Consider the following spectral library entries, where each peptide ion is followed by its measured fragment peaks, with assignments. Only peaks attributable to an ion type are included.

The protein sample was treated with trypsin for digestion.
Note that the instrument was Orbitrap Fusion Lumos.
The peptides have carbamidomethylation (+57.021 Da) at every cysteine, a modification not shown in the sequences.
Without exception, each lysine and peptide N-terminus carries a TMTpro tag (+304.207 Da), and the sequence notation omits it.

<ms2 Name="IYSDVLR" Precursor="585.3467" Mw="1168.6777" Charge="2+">
<mz>387.271 783.420 175.119 882.488 418.299 752.392 271.176 390.304 288.202 305.214 581.361 366.129 668.396 370.245 576.337 465.197 502.297 854.494 589.328</mz>
<intensity>100.0 98.2 55.8 34.3 29.5 17.3 13.1 10.2 10.0 9.5 8.9 6.9 6.2 5.9 5.2 5.0 5.0 4.5 4.4</intensity>
<ann>"y3" "b4" "y1" "b5" "b1" "y6" "y2-NH3" "a1" "y2" "cleaved tag" "b2" "int. YSD" "b3" "y3-NH3" "precursor-H2O 2+" "int. YSDV" "y4" "a5" "y5"</ann>
</ms2>
Match probability: 99%